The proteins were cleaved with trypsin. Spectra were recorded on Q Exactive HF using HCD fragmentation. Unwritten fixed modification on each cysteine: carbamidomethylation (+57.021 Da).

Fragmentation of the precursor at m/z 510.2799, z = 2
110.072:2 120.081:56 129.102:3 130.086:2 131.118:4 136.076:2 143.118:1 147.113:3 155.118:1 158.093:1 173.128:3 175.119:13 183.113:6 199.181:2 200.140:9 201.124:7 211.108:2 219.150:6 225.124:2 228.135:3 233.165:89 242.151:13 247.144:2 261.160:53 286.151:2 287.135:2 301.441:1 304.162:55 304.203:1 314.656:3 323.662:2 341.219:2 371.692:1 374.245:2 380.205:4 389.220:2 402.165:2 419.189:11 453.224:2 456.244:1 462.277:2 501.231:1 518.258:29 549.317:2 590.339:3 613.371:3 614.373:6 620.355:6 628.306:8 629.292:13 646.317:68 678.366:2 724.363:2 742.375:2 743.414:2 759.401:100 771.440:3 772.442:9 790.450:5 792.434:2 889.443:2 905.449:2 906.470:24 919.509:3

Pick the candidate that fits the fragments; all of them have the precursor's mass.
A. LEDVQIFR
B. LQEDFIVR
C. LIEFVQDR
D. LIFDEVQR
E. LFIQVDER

Selected: E, LFIQVDER.

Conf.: 99%
Marked peaks: 120.08 immonium F | 158.09 y1-NH3 | 175.12 y1 | 200.14 int QV-CO | 228.14 int QV | 233.17 a2 | 242.15 int IQ | 261.16 b2 | 286.15 y2-H2O | 287.14 y2-NH3 | 304.16 y2 | 314.66 y5-H2O 2+ | 323.66 y5 2+ | 341.22 int IQV | 371.69 y6-NH3 2+ | 374.25 b3 | 380.21 y6 2+ | 389.22 int FIQ | 402.17 y3-NH3 | 419.19 y3 | 456.24 int IQVD | 501.23 y4-NH3 | 518.26 y4 | 628.31 y5-H2O | 629.29 y5-NH3 | 646.32 y5 | 742.38 y6-NH3 | 759.40 y6 | 889.44 y7-NH3 | 906.47 y7